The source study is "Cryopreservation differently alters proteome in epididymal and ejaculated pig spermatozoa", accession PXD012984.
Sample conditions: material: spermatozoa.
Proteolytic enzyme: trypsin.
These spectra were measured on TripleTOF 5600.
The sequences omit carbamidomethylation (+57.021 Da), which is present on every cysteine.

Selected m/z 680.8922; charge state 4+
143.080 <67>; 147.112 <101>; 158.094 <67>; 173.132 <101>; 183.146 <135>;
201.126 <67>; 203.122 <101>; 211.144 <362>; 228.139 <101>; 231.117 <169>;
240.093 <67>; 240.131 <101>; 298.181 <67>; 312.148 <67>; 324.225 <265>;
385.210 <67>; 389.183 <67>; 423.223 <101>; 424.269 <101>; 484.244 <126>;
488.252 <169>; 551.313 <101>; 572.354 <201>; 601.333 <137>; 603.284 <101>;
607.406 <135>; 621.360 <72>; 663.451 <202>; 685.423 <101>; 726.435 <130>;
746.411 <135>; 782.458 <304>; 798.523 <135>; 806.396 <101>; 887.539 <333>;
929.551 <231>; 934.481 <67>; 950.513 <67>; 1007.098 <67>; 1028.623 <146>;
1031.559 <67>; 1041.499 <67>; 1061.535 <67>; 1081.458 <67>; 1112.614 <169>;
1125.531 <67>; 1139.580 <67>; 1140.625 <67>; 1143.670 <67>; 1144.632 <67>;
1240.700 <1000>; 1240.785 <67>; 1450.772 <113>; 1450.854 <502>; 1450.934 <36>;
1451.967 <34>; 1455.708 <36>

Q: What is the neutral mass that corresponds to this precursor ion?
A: It comes to 2719.540 Da, via (m/z − 1.00728) × 4.

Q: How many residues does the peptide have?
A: It contains 26 residues.

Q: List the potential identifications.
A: MVTVGIASTSPILPLPDVMLLARPTK
ID confidence: near certain
Runners-up: none

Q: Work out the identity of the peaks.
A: 147.112 -> y1; 572.354 -> y5; 685.423 -> y6; 798.523 -> y7; 929.551 -> y8; 1028.623 -> y9; 1143.670 -> y10; 1240.700 -> y11; 1450.854 -> y13; 782.458 -> y14^2+; 887.539 -> y16^2+; 231.117 -> b2; 488.252 -> b5; 601.333 -> b6; 203.122 -> a2; 211.144 -> int. PI; 324.225 -> int. PIL; 423.223 -> int. PLPD

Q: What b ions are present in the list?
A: b2, b5 and b6.

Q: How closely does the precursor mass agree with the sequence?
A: +0.6 ppm, based on a calculated m/z of 680.8918.

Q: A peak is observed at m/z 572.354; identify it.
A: The peak at m/z 572.354 comes from y5, that is, the last 5 residues (ARPTK), charge 1+.

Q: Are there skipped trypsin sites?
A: No missed cleavages.